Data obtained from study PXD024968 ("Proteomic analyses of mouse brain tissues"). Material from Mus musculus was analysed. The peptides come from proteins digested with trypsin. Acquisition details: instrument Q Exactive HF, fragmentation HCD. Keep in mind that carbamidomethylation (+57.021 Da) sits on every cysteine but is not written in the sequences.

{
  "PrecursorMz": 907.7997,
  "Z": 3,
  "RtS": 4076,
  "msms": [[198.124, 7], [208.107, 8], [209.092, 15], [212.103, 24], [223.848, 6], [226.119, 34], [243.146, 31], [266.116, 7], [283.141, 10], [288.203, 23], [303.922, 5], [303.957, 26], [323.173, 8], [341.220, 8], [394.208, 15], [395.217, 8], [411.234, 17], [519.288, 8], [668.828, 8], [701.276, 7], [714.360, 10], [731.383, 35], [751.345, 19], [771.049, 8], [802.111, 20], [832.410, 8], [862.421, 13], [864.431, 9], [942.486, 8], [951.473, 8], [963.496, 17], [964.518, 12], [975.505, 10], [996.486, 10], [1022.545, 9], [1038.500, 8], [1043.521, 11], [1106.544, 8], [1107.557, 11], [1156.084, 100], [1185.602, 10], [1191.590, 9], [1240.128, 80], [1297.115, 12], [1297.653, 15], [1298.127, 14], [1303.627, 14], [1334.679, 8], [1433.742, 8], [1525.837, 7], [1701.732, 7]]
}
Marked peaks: 731.383 (y6+) | 862.421 (y7+) | 975.505 (y8+) | 1106.544 (y9+) | 963.496 (y16++) | 1043.521 (y17++) | 1107.557 (y18++) | 1156.084 (y19++) | 1191.590 (y20++) | 1240.128 (y21++) | 243.146 (b2+) | 411.234 (b4+) | 714.360 (y6-NH3+) | 226.119 (b2-NH3+) | 323.173 (b3-NH3+) | 394.208 (b4-NH3+) | 212.103 (int. NP) | 283.141 (int. NPA)
Matches: {"KNPAPQCPPRLEVQMLMPVSWSR": "90%"}
Modified residues: only the fixed ones
Elemental formula: C119H193N35O32S3
Calculated mass: 2720.3713 Da
Precursor mass error: +2.2 ppm
Intensity explained: 56%
Backbone bonds with an ion: 10 of 22
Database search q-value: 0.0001
Precursor neutral mass: 2720.377 Da